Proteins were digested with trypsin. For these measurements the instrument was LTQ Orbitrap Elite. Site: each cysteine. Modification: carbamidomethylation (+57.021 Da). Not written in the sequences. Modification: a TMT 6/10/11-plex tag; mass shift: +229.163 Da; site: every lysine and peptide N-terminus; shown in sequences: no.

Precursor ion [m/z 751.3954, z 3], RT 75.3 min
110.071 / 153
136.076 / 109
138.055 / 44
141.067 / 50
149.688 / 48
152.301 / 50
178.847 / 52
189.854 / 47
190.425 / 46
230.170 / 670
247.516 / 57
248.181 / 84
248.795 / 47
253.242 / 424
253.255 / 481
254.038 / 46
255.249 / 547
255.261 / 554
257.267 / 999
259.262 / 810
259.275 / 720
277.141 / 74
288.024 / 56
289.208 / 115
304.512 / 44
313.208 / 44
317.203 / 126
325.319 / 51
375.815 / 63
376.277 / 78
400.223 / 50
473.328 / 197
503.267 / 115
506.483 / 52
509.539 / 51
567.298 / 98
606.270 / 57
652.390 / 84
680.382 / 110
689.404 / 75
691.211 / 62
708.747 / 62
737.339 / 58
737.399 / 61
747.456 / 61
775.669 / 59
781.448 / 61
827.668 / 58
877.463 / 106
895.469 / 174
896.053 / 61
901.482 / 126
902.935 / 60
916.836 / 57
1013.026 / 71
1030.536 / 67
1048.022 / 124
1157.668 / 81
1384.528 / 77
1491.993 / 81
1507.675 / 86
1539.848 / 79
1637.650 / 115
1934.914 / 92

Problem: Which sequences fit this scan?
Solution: SYSIGASYHRPDESPK 0.99

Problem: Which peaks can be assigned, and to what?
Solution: y1 = 376.277; y2 = 473.328; y4 = 689.404; y6 = 901.482; b1 = 317.203; b3 = 567.298; b4 = 680.382; b5 = 737.399; b7 = 895.469; b7-H2O = 877.463; a1 = 289.208; a4 = 652.390; immonium H = 110.071; immonium Y = 136.076; tag ion = 230.170

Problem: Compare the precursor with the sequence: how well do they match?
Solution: That is an error of +0.2 ppm, since the calculated m/z is 751.3952.

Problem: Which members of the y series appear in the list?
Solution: y1, y2, y4 and y6.